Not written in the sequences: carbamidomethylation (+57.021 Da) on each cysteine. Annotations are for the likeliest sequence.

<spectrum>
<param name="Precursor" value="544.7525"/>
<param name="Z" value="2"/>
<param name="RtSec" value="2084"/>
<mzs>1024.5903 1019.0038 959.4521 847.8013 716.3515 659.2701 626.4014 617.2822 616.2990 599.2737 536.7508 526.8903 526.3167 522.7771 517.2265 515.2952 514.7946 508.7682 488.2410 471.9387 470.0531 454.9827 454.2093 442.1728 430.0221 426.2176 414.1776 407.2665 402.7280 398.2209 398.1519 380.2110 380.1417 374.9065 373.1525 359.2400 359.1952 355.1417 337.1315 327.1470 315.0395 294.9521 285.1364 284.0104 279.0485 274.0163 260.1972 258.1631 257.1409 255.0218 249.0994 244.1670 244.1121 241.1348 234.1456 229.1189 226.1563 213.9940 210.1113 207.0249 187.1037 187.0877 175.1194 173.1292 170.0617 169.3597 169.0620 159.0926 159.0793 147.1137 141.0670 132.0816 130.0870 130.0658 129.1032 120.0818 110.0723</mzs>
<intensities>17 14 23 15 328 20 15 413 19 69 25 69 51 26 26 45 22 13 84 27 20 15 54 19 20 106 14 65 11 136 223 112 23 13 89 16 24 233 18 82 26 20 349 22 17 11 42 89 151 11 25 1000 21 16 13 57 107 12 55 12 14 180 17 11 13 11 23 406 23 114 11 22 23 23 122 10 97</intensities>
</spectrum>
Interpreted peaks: 244.1670 = y2, 617.2822 = y5, 159.0926 = imm. W, 716.3515 = y6, 355.1417 = b3-H2O, 129.1032 = y1-H2O, 147.1137 = y1, 226.1563 = y2-H2O, 373.1525 = b3, 488.2410 = y4, 599.2737 = y5-H2O, 229.1189 = internal VE, 454.2093 = b4-H2O, 359.1952 = y3, 159.0793 = a2, 959.4521 = y8, 169.0620 = b2-H2O, 130.0870 = y1-NH3, 244.1121 = internal GW
First choice: EGWVEQ(deam)DPK
Conf.: high
Mods: deamidation on Q6
Monoisotopic mass: 1087.4822 Da
Mass error: +7.6 ppm
Explained intensity: 56%
Measured neutral mass: 1087.490 Da
Order not shown by the fragments: G2-W3

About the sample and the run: The sample was prepared from Homo sapiens. The protein sample was treated with trypsin for digestion. Dissociation method: HCD.